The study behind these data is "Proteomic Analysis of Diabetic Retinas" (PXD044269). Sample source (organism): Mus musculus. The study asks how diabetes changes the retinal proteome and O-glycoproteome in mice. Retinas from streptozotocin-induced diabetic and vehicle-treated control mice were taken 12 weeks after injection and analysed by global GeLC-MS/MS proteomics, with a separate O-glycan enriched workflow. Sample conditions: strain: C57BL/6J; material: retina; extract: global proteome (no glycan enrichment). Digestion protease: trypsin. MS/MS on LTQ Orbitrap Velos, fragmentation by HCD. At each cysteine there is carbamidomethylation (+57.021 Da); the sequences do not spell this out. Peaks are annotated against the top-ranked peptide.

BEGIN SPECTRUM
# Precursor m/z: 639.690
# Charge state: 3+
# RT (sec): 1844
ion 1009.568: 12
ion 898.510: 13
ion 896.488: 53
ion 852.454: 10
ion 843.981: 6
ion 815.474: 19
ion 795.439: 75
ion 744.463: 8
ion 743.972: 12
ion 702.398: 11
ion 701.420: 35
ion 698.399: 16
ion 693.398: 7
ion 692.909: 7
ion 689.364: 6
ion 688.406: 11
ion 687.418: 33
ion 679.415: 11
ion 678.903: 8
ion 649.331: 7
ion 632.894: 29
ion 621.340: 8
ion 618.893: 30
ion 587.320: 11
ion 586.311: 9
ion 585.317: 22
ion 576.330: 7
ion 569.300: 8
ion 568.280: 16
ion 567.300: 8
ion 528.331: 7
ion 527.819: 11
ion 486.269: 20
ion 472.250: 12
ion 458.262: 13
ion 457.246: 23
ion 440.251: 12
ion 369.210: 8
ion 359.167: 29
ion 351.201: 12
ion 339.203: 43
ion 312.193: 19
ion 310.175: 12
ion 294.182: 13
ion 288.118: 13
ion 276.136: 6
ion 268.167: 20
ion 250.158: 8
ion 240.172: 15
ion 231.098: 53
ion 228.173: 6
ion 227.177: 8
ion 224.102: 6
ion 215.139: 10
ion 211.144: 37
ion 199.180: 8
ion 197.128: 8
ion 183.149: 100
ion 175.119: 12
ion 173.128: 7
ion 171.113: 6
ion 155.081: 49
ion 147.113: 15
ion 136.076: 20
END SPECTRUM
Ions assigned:
231.10	y2
288.12	y3
359.17	b3
472.25	b4
527.82	b9 2+
632.89	b11 2+
692.91	b12-NH3 2+
701.42	b12 2+
815.47	b14 2+
843.98	b15 2+
Top hit: RSDILLSLRPLHIDGPD, 85%
Molecular formula: C84H141N25O26
Calculated monoisotopic mass: 1916.0480 Da
Explained intensity: 19%
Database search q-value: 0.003
From protein: Beta-crystallin B3 (Crybb3, Q9JJU9)
Location: 97-113
Species: Mus musculus
Measured neutral mass: 1916.048 Da